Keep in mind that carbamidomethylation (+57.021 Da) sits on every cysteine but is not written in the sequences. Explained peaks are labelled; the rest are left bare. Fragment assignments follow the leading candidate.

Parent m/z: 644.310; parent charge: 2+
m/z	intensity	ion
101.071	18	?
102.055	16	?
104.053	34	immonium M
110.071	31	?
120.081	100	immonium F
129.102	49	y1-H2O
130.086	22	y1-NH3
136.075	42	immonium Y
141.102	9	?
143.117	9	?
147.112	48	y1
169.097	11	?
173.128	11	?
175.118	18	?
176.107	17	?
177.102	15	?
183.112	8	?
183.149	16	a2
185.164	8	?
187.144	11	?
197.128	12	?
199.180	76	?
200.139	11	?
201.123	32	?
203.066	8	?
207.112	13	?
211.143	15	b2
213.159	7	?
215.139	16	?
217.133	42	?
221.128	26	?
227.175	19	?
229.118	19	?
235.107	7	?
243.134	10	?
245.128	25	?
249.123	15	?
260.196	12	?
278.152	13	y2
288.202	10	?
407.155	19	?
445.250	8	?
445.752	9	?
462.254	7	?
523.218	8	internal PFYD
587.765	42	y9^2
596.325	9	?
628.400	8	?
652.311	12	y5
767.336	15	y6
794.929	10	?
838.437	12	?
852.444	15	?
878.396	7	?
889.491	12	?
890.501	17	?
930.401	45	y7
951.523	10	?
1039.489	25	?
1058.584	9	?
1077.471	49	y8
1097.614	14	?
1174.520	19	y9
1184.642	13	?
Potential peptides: {"IPFYDCTLMK": "99%"}
Modified residues: only the fixed ones | Formula: C59H90N12O16S2 | Monoisotopic mass: 1286.6039 Da | Matched intensity: 42% | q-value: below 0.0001 | Source protein: Plexin-A4-like (LOC116299887, A0A6P8IDP2) | Residues: 632-641 | Neutral mass: 1286.605 Da
Likely co-fragmented peptide: LLDSFGISPKDEPVATIK (3+), giving 227.175 -> b2, 260.196 -> y2, 628.400 -> y6, 1058.584 -> b10, 1097.614 -> y10, 1184.642 -> y11

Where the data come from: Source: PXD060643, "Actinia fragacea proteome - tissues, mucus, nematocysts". In terms of species, the sample is from Actinia fragacea. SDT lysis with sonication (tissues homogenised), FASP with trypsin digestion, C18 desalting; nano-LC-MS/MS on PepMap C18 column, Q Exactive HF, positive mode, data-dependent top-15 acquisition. enzyme=trypsin. For these measurements the instrument was Q Exactive HF.